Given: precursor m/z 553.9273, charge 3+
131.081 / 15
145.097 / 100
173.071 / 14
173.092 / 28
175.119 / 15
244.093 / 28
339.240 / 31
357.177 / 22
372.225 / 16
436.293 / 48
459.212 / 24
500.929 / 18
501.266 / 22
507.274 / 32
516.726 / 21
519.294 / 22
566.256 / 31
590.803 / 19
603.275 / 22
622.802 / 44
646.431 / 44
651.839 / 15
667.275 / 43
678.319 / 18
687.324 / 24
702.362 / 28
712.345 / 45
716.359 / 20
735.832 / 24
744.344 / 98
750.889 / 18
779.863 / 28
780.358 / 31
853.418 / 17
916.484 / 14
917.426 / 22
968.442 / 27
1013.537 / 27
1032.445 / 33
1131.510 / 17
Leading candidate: TANELVDHLTEM[+15.9949]DR
Match probability: 0.99
Calculated monoisotopic mass: 1658.7570 Da | Intensity explained: 67% | Backbone bonds with an ion: 10 of 13 | Organism: Pisum sativum | Observed mass: 1658.760 Da
Peak annotations:
145.10 a2
744.34 y12^2
712.35 y12-CH4SO^2
622.80 y10^2
667.28 y5
1032.45 y8
780.36 y6
566.26 y9^2
244.09 NE internal
779.86 y13^2
173.09 b2
968.44 y8-CH4SO
735.83 y12-NH3^2
687.32 y11^2
459.21 y7^2
357.18 NEL internal
603.28 y5-CH4SO
516.73 y8^2
716.36 y6-CH4SO
590.80 y10-CH4SO^2
678.32 y11-H2O^2
853.42 y7-CH4SO
1131.51 y9
175.12 y1

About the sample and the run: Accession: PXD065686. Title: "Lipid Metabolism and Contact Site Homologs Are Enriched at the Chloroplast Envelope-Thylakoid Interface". This one is from Lathyrus oleraceus. Sample conditions: material: chloroplast membrane fraction; extract: sucrose gradient membrane fraction, in-gel tryptic digest. Enzymatic digestion was performed using trypsin. Source instrument: Orbitrap Eclipse.